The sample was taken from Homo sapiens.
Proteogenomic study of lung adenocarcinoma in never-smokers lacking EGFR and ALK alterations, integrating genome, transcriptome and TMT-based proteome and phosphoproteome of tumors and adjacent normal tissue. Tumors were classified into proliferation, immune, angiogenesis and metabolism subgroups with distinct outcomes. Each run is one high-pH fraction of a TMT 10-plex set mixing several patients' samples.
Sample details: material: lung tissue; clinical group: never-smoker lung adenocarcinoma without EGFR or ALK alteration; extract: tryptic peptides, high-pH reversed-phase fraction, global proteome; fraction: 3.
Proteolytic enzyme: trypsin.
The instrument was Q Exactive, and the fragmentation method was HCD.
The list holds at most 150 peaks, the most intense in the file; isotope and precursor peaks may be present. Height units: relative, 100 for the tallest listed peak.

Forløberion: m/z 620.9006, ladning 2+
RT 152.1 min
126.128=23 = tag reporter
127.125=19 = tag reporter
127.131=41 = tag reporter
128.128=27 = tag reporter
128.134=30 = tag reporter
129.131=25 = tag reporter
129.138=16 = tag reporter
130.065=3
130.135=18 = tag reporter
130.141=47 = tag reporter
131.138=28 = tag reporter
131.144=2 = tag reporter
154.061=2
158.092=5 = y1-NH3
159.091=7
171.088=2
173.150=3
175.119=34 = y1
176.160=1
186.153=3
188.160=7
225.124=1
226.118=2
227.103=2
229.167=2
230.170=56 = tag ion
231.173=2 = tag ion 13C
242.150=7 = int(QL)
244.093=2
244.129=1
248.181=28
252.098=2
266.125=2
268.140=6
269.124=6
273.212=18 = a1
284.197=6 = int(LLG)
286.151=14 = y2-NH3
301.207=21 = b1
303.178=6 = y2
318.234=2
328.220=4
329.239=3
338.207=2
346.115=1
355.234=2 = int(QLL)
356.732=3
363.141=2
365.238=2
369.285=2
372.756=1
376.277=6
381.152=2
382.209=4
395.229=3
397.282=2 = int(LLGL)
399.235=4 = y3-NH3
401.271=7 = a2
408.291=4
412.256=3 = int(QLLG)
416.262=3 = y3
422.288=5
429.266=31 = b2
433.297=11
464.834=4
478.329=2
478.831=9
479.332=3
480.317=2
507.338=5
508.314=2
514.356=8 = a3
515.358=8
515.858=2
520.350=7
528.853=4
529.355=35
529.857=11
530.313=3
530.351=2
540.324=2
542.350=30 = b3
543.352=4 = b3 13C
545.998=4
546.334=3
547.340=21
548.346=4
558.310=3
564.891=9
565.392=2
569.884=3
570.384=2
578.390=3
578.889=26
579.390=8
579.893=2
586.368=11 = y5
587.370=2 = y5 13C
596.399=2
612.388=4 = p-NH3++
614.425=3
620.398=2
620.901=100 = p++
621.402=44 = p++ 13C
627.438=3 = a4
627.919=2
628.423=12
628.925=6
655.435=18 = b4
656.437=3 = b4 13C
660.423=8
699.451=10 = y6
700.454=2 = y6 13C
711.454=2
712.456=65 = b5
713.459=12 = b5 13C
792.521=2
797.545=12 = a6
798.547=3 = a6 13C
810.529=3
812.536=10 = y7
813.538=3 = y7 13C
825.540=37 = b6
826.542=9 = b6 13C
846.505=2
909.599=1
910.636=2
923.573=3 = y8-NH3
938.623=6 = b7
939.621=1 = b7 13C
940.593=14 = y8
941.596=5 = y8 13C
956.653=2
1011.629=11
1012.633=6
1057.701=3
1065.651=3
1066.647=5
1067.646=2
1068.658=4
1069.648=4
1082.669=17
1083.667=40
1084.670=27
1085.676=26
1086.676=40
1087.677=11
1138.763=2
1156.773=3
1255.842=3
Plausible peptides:
1. [+229.1629]-AQLLGLIQR (confident)
PTMs: a TMT 6/10/11-plex tag on the N-terminus; Formula: C53[13C]4H102N15[15N]O14; Calculated mass: 1239.7866 Da; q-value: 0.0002; Observed mass: 1239.787 Da; Order not shown by the fragments: none